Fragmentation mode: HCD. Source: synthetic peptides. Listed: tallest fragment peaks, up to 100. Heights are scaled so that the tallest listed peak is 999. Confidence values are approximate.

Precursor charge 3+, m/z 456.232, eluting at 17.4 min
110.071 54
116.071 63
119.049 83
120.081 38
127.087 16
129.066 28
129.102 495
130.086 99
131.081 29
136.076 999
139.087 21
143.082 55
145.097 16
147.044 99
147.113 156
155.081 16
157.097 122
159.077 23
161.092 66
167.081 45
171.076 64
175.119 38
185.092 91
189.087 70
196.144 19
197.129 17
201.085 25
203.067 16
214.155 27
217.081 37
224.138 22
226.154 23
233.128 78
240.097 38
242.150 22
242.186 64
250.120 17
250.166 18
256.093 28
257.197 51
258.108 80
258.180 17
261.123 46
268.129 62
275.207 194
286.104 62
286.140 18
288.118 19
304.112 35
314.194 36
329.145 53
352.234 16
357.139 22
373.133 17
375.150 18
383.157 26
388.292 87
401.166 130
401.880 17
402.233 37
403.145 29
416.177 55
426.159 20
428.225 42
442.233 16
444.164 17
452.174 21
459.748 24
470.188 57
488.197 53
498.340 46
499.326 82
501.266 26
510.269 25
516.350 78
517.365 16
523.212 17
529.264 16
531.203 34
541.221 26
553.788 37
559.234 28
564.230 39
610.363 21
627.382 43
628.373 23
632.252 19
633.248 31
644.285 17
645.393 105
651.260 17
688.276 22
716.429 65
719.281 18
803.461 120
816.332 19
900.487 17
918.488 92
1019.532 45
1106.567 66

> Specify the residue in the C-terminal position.
Lysine [K].

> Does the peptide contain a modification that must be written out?
No, nothing to report.

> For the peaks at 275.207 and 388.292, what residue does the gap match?
Between the peaks lies a gap of 113.085, matching leucine or isoleucine (L/I), for which the residue mass is 113.084.

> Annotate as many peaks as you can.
{"y1 +K": 147.113, "y2 +K": 275.207, "y3 +I": 388.292, "y4 +Q": 516.350, "y5 +E": 645.393, "y6 +A": 716.429, "y7 +S": 803.461, "y7++": 402.233, "y8 +D": 918.488, "y8++": 459.748, "y9 +T": 1019.532, "y9++": 510.269, "y10 +S": 1106.567, "y10++": 553.788, "y11+++ +P": 401.880, "b2 +YP": 261.123, "b5 +STD": 564.230, "b6 +S": 651.260, "y1-H2O": 129.102, "y1-NH3": 130.086, "y2-H2O": 257.197, "y2-NH3": 258.180, "y4-H2O": 498.340, "y4-NH3": 499.326, "y4-NH3++": 250.166, "y5-H2O": 627.382, "y5-H2O++": 314.194, "y9-H2O++": 501.266, "b6-H2O": 633.248, "a2": 233.128, "int(SA-CO)": 131.081, "int(PS-CO)": 157.097, "int(SA)": 159.077, "int(ST-CO)": 161.092, "int(PS-H2O)": 167.081, "int(ST-H2O)": 171.076, "int(PS)": 185.092, "int(ST)": 189.087, "int(AE)": 201.085, "int(DS)": 203.067, "int(QI-CO)": 214.155, "int(TD)": 217.081, "int(EQ-H2O)": 240.097, "int(QI)": 242.150, "int(IK)": 242.186, "int(EQ)": 258.108, "int(PST-H2O)": 268.129, "int(STD-H2O)": 286.104, "int(PST)": 286.140, "int(SAE)": 288.118, "int(STD)": 304.112, "int(AEQ)": 329.145, "int(TDSA)": 375.150, "int(PSTD)": 401.166, "int(DSAE)": 403.145, "int(SAEQ)": 416.177, "int(PSTDS)": 488.197, "int(PSTDSA)": 559.234, "Y immonium": 136.076}

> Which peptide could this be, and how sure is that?
YPSTDSAEQIKK
Estimated probability: 0.99
Could also be: n/a